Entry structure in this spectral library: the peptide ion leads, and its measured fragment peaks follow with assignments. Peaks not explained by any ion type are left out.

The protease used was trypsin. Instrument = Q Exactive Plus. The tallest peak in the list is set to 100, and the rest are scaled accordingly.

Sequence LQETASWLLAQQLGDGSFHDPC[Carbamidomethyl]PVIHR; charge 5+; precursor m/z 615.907
(214.154, 4) = a2+
(227.175, 5) = int(LL)
(242.149, 19) = b2+
(253.092, 15) = int(HD)
(257.124, 5) = int(QQ)
(311.194, 4) = y5++
(312.178, 8) = y2+
(328.160, 15) = int(AQQ)
(353.180, 5) = b3-H2O+
(425.261, 25) = y3+
(524.326, 8) = y4+
(621.383, 52) = y5+
(630.311, 4) = b6+
(711.331, 7) = y12++
(768.854, 5) = y13++
(797.360, 20) = y14++
(816.380, 19) = b7+
(853.905, 7) = y15++
(878.464, 100) = y7+
(909.426, 7) = y16-NH3++
(911.460, 6) = b8-H2O+
(929.473, 8) = b8+
(993.495, 16) = y8+
(1130.540, 5) = y9+
Posterior probability: 0.99